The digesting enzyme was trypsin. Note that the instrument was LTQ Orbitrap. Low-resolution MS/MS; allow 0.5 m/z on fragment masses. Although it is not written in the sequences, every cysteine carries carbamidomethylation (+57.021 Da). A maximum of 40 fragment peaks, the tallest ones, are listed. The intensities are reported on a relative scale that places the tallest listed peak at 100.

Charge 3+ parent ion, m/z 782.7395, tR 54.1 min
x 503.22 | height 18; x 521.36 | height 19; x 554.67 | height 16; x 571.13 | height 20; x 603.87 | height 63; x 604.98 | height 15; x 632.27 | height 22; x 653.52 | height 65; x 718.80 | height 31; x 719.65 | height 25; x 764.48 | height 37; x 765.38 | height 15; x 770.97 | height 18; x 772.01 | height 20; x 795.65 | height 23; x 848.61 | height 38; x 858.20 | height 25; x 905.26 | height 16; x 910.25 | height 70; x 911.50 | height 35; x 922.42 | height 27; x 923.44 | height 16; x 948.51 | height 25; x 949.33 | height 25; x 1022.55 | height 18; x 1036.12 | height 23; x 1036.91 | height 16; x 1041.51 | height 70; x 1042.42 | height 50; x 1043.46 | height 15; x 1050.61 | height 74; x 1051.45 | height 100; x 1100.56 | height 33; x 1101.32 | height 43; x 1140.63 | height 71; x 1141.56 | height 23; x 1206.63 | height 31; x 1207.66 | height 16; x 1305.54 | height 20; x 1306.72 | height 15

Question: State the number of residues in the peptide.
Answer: It has 20 residues.

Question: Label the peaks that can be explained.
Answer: 503.22 -> y4; 632.27 -> y5 +E; 795.65 -> y6 +Y; 910.25 -> y7 +D; 1041.51 -> y8 +M; 1140.63 -> y9 +V; 571.13 -> y9^2; 848.61 -> y14^2; 905.26 -> y15^2 +L; 948.51 -> y16^2 +S; 1050.61 -> y18^2 +GF; 764.48 -> b7; 554.67 -> b10^2 +TNK; 1206.63 -> b11 +V; 653.52 -> b12^2 +V; 718.80 -> b13^2 +M; 858.20 -> b15^2 +DY; 922.42 -> b16^2 +E; 1036.12 -> b18^2 +NL; 1100.56 -> b19^2 +E; 603.87 -> b11^2 or y15^3; 765.38 -> b7 isotope; 1042.42 -> y8 isotope; 1141.56 -> y9 isotope; 1207.66 -> b11 isotope

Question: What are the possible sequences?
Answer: VFGFSLITNKVVMDYENLEK
Reliability: 99%

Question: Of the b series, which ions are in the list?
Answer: b7, b10, b11, b12, b13, b15, b16, b18 and b19.

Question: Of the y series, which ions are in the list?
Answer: y4, y5, y6, y7, y8, y9, y14, y15, y16 and y18.

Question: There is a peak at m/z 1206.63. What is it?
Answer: The peak at m/z 1206.63 is the ion b11, which here means the first 11 residues (VFGFSLITNKV), charge 1+.

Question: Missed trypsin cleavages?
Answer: 1, located after K10.